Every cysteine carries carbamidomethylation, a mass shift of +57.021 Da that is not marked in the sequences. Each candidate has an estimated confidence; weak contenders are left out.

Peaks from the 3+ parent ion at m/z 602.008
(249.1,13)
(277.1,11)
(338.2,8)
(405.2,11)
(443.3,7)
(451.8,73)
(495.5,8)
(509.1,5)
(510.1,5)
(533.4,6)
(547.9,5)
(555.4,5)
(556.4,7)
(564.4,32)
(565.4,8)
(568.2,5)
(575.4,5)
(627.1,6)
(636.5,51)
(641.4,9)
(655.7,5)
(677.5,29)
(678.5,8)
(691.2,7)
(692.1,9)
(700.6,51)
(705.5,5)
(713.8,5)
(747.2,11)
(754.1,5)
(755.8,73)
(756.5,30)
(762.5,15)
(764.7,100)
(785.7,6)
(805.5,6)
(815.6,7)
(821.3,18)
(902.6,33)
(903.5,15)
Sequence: YLQKPGQSPQLLIYR
Match confidence: confident
Elemental formula: C84H134N22O22; Explained intensity: 68%; Bond coverage: 10 of 14; Measured neutral mass: 1803.002 Da; Cleavage: one end was not made by the enzyme
Peak labels:
338.2: y2
564.4: y4
677.5: y5
805.5: y6
902.6: y7
495.5: y8 2+
636.5: y11 2+
700.6: y12 2+
764.7: y13 2+
821.3: y14 2+
277.1: b2
405.2: b3
533.4: b4
555.4: b10-H2O 2+
249.1: a2
451.8: y7 2+ or b8 2+
565.4: y4 iso1
678.5: y5 iso1
903.5: y7 iso1

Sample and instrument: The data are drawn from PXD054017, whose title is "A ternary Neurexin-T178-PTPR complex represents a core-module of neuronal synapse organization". Organisms in this study: Mus musculus and Rattus norvegicus. Recorded for this sample: material: brain membrane fraction; treatment: affinity purification with anti-GRM4; method: Orbitrap Elite, CID top10. The peptides come from proteins digested with trypsin. Fragmentation | CID. Fragments were measured at unit resolution, so match them within 0.5 m/z.